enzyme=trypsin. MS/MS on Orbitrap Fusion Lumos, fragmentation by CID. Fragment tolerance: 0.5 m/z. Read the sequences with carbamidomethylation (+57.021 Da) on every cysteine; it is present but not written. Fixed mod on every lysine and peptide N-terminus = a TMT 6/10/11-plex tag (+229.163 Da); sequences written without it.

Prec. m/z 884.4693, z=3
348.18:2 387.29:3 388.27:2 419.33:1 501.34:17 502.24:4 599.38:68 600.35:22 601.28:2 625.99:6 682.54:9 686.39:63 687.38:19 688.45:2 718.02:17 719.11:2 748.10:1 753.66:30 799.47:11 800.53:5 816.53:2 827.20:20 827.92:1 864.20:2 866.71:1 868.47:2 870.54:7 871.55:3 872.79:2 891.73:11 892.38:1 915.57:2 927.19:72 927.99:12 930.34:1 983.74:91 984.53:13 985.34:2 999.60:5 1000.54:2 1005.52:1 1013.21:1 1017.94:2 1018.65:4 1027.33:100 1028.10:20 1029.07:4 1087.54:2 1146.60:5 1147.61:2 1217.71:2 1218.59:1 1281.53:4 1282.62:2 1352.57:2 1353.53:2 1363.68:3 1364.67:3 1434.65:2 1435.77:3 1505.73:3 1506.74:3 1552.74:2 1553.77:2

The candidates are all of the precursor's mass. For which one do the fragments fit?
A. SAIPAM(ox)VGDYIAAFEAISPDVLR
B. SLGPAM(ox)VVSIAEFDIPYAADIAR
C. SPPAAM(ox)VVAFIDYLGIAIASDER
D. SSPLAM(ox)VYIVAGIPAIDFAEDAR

Answer: A
Count the b and y ions that match: 18 for A, 3 for B, 6 for C and 4 for D.

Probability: 99%
What each peak is:
mz,ion
387.29,y3
599.38,y5
686.39,y6
799.47,y7
870.54,y8
999.60,y9
1146.60,y10
1217.71,y11
501.34,b3
816.53,b6
915.57,b7
1087.54,b9
1363.68,b11
682.54,b11^2
718.02,b12^2
1505.73,b13
753.66,b13^2
827.20,b14^2
891.73,b15^2
927.19,b16^2
983.74,b17^2
1027.33,b18^2 or y19^2
600.35,y5+i
687.38,y6+i
800.53,y7+i
871.55,y8+i
1000.54,y9+i
1147.61,y10+i
1218.59,y11+i
1364.67,b11+i